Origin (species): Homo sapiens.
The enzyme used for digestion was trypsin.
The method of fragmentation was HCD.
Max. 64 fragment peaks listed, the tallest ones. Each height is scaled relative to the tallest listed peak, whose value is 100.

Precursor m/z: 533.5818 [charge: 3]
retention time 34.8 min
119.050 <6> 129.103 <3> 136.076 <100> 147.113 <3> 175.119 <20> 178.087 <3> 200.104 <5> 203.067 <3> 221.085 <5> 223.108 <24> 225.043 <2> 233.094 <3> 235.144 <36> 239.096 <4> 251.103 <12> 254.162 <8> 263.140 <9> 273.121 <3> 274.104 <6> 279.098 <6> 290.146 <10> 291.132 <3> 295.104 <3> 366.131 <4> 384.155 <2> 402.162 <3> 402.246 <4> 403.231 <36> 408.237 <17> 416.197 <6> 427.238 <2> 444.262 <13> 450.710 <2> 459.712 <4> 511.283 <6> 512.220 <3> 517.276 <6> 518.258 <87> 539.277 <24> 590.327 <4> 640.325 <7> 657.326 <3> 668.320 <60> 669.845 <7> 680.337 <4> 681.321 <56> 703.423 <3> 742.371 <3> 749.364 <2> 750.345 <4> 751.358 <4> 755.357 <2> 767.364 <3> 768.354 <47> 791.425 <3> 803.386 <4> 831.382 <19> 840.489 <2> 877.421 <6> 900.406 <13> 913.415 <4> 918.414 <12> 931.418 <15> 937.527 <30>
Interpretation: RPPGMEYSYDIN[+0.9840]R (prob. 99%)
Mods: deamidation on N12
Elemental formula: C69H103N19O23S
Explained intensity: 76%
Source protein: Fibroblast growth factor receptor 2 (FGFR2, P21802)
Location: 580-592
Measured neutral mass: 1597.724 Da
Order taken from the database: R1-P2, P3-G4
Marked peaks: Imm-Y at 136.08, y1 at 175.12, int YS-CO at 223.11, int YS-H2O at 233.09, int YS at 251.10, b2 at 254.16, y2-NH3 at 273.12, int YD at 279.10, y2 at 290.15, int SYD at 366.13, y3 at 403.23, b4 at 408.24, b7++ at 416.20, b8-H2O++ at 450.71, b8++ at 459.71, a5 at 511.28, int PPGME at 512.22, y4 at 518.26, b5 at 539.28, a6 at 640.33, b6 at 668.32, y5 at 681.32, y6-H2O at 750.35, y6 at 768.35, a7 at 803.39, b7 at 831.38, b8-H2O at 900.41, y7-H2O at 913.42, b8 at 918.41, y7 at 931.42